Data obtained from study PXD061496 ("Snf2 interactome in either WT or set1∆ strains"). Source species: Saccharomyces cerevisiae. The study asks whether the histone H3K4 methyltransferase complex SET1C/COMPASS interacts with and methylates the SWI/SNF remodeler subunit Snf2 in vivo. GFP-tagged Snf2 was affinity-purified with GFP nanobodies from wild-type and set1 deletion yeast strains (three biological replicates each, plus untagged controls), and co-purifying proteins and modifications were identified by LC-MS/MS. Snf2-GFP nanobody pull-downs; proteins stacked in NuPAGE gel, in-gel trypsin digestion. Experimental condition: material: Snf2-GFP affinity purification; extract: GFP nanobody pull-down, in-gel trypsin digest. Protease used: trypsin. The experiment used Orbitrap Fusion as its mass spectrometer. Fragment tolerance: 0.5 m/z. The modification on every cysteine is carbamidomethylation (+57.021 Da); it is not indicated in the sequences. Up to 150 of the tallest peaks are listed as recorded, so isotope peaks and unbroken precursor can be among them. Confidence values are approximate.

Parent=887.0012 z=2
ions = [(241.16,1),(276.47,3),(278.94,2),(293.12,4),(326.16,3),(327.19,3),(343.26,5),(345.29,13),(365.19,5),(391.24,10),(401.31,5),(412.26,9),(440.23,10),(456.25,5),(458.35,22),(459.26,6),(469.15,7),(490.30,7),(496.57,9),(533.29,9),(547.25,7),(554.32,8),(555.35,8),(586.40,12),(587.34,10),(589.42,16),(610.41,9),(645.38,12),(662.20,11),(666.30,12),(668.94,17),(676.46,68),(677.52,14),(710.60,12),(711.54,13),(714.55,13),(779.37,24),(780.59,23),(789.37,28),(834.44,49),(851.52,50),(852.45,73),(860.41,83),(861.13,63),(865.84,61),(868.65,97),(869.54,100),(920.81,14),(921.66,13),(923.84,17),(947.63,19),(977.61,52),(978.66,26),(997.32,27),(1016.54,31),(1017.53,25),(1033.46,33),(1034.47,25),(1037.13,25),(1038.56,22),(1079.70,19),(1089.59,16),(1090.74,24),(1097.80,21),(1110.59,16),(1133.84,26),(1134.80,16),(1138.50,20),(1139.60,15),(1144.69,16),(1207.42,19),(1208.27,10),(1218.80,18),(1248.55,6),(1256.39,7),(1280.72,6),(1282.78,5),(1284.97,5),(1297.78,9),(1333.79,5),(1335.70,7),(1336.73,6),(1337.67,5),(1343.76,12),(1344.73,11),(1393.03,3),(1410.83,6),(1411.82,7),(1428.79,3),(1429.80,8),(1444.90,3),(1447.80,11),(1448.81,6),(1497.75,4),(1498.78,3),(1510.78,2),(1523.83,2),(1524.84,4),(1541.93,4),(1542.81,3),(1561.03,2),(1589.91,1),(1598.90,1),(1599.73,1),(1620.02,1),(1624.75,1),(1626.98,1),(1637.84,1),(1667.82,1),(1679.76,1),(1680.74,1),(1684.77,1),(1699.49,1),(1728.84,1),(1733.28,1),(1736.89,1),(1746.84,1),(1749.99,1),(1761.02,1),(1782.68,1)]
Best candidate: no reliable match